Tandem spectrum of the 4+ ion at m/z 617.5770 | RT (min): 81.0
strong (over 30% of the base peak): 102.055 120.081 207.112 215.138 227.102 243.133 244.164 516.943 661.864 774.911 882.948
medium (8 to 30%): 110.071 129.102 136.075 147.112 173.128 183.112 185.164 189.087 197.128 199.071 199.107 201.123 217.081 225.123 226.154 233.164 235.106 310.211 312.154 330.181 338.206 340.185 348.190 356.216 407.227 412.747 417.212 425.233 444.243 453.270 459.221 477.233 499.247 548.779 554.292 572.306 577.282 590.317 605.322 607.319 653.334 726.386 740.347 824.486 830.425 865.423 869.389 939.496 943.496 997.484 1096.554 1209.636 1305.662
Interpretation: ELISFLSEPEILVKENNMHPK - 0.99
Modifications: none
Molecular formula: C111H179N27O34S
Calculated monoisotopic mass: 2466.2828 Da
Error: -1.6 ppm
Intensity explained: 82%
Species: Homo sapiens
Observed mass: 2466.279 Da
Peak identities: 102.06 a1; 110.07 imm H; 120.08 imm F; 129.10 y1-H2O; 147.11 y1; 173.13 int. IS-CO; 183.11 int. IS-H2O; 189.09 int. SE-CO; 199.07 int. SE-H2O; 199.11 int. EP-CO; 201.12 int. IS; 207.11 int. SF-CO; 215.14 a2; 217.08 int. SE; 225.12 b2-H2O; 226.15 y2-H2O; 227.10 int. EP; 235.11 int. SF; 243.13 b2; 244.16 y2; 330.18 int. ISF-H2O; 338.21 b3-H2O; 340.19 int. PEI; 348.19 int. ISF; 356.22 b3; 425.23 b4-H2O; 453.27 int. PEIL; 477.23 int. FLSE; 499.25 y8^2+; 516.94 y13^3+; 548.78 y9^2+; 572.31 b5-H2O; 590.32 b5; 605.32 y10^2+; 661.86 y11^2+; 726.39 y12^2+; 740.35 y6; 774.91 y13^2+; 830.43 y14-H2O^2+; 869.39 y7; 882.95 y15^2+; 939.50 y16^2+; 997.48 y8; 1096.55 y9; 1209.64 y10

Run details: The analysed material came from Homo sapiens. Sample conditions: extract: whole proteome; method: triplex SILAC (light/medium/heavy), basic reversed-phase fractionation, Q Exactive; silac mix: light lenalidomide 1 uM, medium lenalidomide 10 uM, heavy DMSO; fraction: 15. Digestion was done with trypsin. The experiment used HCD for fragmentation.